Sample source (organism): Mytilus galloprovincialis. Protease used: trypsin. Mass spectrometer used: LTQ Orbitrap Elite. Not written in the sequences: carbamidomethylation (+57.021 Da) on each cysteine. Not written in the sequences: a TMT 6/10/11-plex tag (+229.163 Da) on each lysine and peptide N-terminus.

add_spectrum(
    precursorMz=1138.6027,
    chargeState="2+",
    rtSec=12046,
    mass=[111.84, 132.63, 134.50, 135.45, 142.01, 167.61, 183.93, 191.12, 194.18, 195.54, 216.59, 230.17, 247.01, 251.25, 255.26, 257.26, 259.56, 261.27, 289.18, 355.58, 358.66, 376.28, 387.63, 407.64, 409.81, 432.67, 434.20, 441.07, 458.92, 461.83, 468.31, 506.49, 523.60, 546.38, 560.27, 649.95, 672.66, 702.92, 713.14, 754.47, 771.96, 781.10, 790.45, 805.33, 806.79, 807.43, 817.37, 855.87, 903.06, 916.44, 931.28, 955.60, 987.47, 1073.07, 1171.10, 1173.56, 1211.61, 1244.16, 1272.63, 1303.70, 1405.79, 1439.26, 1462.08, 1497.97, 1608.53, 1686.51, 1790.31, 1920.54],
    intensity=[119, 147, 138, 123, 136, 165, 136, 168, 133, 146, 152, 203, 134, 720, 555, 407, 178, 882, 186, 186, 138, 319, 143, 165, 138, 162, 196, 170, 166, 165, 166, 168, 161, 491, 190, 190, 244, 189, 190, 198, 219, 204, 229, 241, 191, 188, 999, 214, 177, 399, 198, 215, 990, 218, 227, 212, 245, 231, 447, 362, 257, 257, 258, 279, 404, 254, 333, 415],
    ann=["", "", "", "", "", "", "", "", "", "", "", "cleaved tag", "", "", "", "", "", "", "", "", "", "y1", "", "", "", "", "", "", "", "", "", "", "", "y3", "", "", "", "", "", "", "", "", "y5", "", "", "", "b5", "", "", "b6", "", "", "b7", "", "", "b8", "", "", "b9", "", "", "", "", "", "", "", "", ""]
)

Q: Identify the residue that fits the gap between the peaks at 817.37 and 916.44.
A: The observed gap, 99.07, agrees with the residue mass of valine (V), 99.07.

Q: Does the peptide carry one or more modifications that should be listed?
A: No, nothing to report.

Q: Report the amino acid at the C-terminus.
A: K, that is, lysine.

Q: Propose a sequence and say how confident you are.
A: {"GWNDDVAWVTLEDGIK": 0.99}